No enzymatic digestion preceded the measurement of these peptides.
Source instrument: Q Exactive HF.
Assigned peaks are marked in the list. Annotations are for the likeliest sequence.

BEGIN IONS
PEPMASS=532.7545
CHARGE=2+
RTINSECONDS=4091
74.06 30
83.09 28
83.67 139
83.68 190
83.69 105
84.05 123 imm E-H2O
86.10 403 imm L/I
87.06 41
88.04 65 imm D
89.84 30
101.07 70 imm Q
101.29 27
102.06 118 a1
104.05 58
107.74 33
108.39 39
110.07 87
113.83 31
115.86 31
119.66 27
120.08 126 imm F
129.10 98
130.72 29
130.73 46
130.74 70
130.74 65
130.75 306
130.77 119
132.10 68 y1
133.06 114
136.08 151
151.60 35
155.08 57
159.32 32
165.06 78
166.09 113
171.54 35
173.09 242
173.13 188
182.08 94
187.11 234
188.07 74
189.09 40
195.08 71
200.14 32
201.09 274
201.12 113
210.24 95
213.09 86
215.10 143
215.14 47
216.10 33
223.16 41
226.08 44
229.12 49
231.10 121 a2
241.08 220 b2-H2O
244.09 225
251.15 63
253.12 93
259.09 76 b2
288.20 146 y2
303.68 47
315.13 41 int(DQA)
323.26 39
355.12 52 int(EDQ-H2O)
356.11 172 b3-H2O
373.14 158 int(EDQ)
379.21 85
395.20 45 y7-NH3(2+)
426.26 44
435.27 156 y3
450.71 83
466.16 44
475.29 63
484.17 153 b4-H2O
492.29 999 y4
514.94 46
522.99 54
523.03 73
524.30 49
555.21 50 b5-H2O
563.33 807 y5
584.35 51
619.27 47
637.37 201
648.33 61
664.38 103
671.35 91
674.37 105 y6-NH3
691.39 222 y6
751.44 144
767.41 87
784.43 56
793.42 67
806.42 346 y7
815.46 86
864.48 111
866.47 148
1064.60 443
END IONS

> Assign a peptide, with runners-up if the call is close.
EEDQAGFRI
Probability: 0.99
Also possible: none in contention

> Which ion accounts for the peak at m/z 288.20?
The peak at m/z 288.20 belongs to y2, i.e. the last 2 residues (RI), charge 1+.

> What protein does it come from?
PIH1 domain-containing protein 1 (PIH1D1, Q9NWS0), residues 91 to 99.

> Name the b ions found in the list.
b2.

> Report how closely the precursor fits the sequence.
Error +0.9 ppm vs. calculated m/z 532.7540.